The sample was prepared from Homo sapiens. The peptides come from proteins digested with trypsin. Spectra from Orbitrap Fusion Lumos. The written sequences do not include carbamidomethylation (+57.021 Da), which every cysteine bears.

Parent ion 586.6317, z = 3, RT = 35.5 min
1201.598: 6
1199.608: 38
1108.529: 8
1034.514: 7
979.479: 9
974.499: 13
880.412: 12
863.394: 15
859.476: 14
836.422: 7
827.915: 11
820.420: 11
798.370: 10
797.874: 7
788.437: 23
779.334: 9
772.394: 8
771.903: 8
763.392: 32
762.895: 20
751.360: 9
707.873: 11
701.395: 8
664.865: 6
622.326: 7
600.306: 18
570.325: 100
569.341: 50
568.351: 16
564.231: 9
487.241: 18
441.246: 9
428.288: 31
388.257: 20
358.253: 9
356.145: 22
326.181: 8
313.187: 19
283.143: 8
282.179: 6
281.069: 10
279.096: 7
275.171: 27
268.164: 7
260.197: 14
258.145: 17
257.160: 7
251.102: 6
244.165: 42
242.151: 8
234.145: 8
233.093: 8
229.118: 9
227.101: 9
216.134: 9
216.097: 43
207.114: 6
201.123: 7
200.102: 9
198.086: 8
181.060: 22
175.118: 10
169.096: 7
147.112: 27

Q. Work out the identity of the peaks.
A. y1+ at 147.112 | b2-H2O+ at 198.086 | b2+ at 216.097 | y2+ at 260.197 | int LPA at 282.179 | int SKP at 313.187 | y4+ at 428.288 | int QSKP at 441.246 | y11++ at 600.306 | y6+ at 701.395 | y13++ at 707.873 | y14-H2O++ at 762.895 | y14-NH3++ at 763.392 | y14++ at 771.903 | y7+ at 788.437 | b15-NH3++ at 797.874 | b15-NH3++ M+1 at 798.370 | y8+ at 859.476 | y9+ at 974.499 | y11+ at 1199.608

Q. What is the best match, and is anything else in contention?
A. SQQSKPQDASCLPALK
Confidence: very strong, 99%
Next best: none